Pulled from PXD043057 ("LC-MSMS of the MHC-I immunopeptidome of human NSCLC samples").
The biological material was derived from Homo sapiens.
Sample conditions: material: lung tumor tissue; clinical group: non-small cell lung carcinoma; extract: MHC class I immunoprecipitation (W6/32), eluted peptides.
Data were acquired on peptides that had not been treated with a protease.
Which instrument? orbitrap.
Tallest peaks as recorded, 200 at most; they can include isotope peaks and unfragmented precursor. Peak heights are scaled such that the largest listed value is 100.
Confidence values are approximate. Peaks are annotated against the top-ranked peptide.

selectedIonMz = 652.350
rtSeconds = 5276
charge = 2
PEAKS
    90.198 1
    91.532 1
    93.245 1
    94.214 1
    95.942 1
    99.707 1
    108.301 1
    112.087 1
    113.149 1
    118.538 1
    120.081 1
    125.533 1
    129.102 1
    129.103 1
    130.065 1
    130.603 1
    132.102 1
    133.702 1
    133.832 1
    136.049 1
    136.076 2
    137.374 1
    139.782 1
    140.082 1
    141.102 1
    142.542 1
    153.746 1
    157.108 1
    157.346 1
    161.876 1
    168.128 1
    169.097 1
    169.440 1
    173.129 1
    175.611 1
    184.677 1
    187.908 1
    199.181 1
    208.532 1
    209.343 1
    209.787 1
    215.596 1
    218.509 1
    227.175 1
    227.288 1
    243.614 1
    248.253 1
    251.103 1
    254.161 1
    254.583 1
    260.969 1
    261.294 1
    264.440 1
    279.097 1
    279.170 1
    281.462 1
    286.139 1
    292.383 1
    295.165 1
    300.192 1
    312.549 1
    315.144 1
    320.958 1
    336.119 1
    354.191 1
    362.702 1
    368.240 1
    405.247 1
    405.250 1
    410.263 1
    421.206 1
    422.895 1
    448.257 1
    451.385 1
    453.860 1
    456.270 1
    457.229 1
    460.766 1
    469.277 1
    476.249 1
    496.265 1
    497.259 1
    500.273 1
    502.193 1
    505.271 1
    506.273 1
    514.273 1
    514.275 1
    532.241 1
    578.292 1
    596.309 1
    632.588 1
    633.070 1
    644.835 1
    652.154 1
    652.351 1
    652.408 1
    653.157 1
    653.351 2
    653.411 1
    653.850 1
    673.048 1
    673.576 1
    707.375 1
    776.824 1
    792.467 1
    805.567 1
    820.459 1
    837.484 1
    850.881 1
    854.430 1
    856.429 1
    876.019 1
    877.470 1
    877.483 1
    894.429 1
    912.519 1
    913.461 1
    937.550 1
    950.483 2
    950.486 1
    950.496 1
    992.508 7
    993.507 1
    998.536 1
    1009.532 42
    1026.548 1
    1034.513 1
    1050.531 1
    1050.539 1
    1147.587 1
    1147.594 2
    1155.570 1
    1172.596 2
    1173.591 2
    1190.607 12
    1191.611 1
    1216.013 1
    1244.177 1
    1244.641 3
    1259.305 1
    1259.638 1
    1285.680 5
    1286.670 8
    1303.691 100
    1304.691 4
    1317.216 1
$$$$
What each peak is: 132.10 (y1 +L), 295.17 (y2 +Y), 894.43 (y8), 1050.54 (y9 +R), 1147.59 (y10 +P), 254.16 (b2 +RP), 410.26 (b3 +R), 362.70 (b6²⁺ +WGA), 837.48 (b7 +L), 1009.53 (b9 +GD), 505.27 (b9²⁺), 1172.60 (b10 +Y), 707.38 (b6-NH3), 354.19 (b6-NH3²⁺), 820.46 (b7-NH3), 877.48 (b8-NH3), 992.51 (b9-NH3), 496.27 (b9-H2O²⁺), 1155.57 (b10-NH3), 578.29 (b10-NH3²⁺), 652.35 (prec²⁺), 1303.69 (prec), 286.14 (int. LGD), 315.14 (int. WGA), 336.12 (int. GDY), 497.26 (int. PRWG), 112.09 (imm. R-NH3), 136.08 (imm. Y), 993.51 (b9-NH3 iso1), 1173.59 (b10 iso1), 1304.69 (prec iso1)
Shortlist:
  RPRWGALGDYL (90%)
Molecular formula: C60H90N18O15; Matched intensity: 79%; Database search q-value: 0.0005; Protein: Gamma-secretase subunit PEN-2 (PSENEN, Q9NZ42); Location: 82-92; Organism: Homo sapiens; Order not fixed by the main ion series: W4-A6, G8-D9